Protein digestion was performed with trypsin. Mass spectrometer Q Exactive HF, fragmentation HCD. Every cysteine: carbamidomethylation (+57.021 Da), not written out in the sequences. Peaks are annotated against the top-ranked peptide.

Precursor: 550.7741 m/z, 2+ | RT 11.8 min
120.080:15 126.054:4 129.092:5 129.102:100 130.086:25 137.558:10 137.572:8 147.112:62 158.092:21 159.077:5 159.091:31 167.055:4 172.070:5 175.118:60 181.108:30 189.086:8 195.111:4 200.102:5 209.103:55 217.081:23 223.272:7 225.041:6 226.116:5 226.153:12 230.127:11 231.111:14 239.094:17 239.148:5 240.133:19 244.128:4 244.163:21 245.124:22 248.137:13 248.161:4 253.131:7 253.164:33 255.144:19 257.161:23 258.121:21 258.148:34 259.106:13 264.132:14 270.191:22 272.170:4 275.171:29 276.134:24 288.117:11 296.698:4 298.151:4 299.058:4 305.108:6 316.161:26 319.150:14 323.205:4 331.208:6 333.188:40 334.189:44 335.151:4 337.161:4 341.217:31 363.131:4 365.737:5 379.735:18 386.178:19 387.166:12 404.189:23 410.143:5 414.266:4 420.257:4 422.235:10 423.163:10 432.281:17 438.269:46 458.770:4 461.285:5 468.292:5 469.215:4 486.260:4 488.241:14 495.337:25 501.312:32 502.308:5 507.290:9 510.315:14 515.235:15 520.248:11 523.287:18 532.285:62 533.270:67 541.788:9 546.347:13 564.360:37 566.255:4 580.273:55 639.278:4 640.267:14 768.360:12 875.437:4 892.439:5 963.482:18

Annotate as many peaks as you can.
  129.102 y1-H2O
  130.086 y1-NH3
  147.112 y1
  159.091 imm. W
  181.108 a2
  209.103 b2
  316.161 y2-NH3
  319.150 b3-H2O
  333.188 y2
  337.161 b3
  461.285 y3
  469.215 b8-NH3++
  640.267 b6
  768.360 b7
  892.439 y7
  963.482 y8

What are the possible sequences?
HAQTSDKWK (99%)

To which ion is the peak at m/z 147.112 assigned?
m/z 147.112: y1, the last residue (K), charge 1+.

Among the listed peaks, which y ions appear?
y1, y2, y3, y7 and y8.

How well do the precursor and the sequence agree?
m/z (calc) = 550.7778; error = -6.7 ppm.

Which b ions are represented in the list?
b2, b3, b6 and b7.